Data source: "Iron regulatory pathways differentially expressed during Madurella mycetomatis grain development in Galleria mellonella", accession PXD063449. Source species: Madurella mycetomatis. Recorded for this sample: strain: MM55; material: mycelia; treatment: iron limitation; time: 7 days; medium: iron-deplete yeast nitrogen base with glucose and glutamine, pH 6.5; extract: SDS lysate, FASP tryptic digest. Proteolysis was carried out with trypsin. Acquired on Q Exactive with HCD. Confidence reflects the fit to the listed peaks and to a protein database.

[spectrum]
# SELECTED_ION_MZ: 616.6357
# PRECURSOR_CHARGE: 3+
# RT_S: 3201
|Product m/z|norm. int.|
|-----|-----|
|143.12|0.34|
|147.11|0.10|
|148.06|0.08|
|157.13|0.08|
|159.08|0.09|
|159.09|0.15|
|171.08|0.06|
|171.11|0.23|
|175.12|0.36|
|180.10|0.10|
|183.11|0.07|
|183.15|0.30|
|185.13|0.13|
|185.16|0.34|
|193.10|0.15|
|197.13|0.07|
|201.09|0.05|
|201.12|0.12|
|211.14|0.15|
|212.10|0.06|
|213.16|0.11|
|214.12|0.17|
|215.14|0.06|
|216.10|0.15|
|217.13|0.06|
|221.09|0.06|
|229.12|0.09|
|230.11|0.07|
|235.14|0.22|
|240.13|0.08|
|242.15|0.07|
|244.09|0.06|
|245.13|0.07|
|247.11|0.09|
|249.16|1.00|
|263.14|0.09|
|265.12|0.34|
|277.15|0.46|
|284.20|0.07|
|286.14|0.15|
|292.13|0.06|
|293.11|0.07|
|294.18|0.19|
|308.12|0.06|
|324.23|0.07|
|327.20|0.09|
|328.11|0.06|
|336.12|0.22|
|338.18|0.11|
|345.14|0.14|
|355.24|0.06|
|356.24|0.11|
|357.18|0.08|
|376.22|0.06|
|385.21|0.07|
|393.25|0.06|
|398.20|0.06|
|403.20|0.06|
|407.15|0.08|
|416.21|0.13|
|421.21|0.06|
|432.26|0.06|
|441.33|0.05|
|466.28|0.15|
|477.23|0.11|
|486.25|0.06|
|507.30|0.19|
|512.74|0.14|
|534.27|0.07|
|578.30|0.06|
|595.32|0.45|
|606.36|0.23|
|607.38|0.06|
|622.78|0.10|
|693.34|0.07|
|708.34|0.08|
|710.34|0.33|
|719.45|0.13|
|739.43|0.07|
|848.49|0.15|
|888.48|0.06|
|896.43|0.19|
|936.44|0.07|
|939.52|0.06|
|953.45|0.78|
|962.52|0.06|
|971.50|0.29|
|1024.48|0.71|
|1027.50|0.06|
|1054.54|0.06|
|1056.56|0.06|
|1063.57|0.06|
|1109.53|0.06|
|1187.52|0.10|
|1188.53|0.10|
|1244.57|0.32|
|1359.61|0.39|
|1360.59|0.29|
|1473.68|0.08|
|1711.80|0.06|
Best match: IYVIDGYAGWDEKYR
Estimated probability: 99%
Other candidates: n/a
Monoisotopic mass: 1846.8890 Da
Explained intensity: 52%
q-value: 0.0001
Measured neutral mass: 1846.885 Da
Fragment annotation:
| m/z | ion |
|---|---|
| 249.16 | a2 |
| 953.45 | y7 |
| 1024.48 | y8 |
| 277.15 | b2 |
| 595.32 | y4 |
| 1359.61 | y11 |
| 175.12 | y1 |
| 185.16 | VI-CO internal |
| 710.34 | y5 |
| 1244.57 | y10 |
| 336.12 | DGY internal |
| 235.14 | YV-CO internal |
| 896.43 | y6 |
| 286.14 | IDG internal |
| 466.28 | y3 |
| 159.09 | Imm-W |
| 193.10 | GY-CO internal |
| 512.74 | y8++ |
| 201.12 | ID-CO internal |
| 477.23 | y7++ |
| 213.16 | VI internal |
| 338.18 | y2 |
| 622.78 | y10++ |
| 263.14 | YV internal |
| 229.12 | ID internal |
| 407.15 | DGYA internal |
| 385.21 | VIDG internal |
| 421.21 | EKY internal |
| 376.22 | b3 |
| 221.09 | GY internal |
| 403.20 | EKY-H2O internal |
| 578.30 | y4-NH3 |
| 292.13 | GYA internal |
Apparently also in the isolation window: AVTNEIVNVFK [z=2] - y1 147.11, b2 171.11, y2 294.18, y3 393.25, y5 606.36, y6 719.45, y7 848.49